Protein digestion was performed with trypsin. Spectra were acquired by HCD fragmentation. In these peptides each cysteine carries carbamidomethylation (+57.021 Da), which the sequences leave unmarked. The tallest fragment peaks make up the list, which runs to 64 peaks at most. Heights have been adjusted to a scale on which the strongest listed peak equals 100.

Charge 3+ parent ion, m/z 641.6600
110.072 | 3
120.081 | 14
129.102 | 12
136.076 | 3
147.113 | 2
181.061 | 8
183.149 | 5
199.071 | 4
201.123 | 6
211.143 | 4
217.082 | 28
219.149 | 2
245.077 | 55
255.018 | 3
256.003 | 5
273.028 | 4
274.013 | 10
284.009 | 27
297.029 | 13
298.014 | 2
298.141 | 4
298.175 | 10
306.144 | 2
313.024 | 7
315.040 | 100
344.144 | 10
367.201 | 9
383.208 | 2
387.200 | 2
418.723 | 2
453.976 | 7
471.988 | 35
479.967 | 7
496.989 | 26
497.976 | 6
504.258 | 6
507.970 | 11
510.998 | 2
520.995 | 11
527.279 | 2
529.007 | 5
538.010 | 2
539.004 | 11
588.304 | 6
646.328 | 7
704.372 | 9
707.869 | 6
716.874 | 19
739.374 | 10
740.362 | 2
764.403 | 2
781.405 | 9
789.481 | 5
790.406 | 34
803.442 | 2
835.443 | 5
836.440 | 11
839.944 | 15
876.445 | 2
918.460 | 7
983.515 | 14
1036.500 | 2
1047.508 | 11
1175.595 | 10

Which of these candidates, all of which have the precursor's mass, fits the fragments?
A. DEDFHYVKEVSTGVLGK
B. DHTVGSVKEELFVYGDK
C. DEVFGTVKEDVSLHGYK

C.

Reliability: 90%
Annotation: 245.077 b2, 790.406 y14^2, 217.082 a2, 716.874 y13^2, 839.944 y15^2, 120.081 imm F, 129.102 y1-H2O, 1047.508 y9, 344.144 b3, 1175.595 y10, 367.201 y3, 704.372 y6, 781.405 y14-H2O^2, 918.460 y8, 588.304 y10^2, 504.258 y4, 707.869 y13-H2O^2, 110.072 imm H, 136.076 imm Y, 147.113 y1, 803.442 y7, 306.144 int FGT, 876.445 b8